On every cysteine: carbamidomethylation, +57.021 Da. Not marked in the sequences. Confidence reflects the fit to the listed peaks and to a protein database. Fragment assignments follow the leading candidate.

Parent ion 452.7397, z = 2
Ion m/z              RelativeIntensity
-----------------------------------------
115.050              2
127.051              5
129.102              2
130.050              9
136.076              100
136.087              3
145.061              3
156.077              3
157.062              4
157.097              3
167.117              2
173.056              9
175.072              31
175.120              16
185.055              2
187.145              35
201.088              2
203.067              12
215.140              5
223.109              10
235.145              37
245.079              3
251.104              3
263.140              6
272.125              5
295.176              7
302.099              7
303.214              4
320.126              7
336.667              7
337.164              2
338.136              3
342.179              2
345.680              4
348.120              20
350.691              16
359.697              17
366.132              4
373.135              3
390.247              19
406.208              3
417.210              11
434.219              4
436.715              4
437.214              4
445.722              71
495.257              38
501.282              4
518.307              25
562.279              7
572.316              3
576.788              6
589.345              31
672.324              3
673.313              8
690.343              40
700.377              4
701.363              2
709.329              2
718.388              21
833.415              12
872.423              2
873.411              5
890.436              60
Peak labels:
175.120 → y1
434.219 → y3
562.279 → y4
690.343 → y5
215.140 → b2
673.313 → y5-NH3
187.145 → a2
Best match: TIQQMQR
Reliability: high, 90%
Molecular formula: C36H65N13O12S
Theoretical neutral mass: 903.4596 Da
Share of listed intensity explained: 14%
Backbone bonds with an ion: 4 of 6
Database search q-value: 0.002
Protein's organism: Mus musculus
Precursor neutral mass: 903.465 Da
Residues the ladder does not order: T1-I2, M5-Q6

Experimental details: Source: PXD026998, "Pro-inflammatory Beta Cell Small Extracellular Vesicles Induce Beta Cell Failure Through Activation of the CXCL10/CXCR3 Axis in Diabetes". organism=Mus musculus. Sample details: strain: MIN6; material: small extracellular vesicles from beta cells. Digest: trypsin. Fragmentation: HCD; instrument: Orbitrap Fusion Lumos.